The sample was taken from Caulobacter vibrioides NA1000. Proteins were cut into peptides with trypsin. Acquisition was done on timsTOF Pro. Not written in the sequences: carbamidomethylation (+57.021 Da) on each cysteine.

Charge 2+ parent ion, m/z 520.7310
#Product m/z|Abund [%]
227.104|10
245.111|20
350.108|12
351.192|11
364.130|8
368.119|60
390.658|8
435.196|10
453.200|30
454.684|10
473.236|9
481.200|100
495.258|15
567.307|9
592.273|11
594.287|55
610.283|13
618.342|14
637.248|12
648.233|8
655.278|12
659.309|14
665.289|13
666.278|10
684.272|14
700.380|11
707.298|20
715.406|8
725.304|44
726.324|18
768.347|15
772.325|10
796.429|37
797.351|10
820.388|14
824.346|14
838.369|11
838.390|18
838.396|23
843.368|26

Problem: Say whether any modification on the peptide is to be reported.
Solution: None.

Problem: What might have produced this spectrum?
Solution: DSIDDHLPE
Confidence: 99%
Next best: none

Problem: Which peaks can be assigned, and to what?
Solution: y2-18 227.104; y2 245.111; int DDH 368.119; int IDDH 481.200; y4 495.258; y5-18 592.273; y5 610.283; y6-18 707.298; y6 725.304; y7-18 820.388; y7 838.396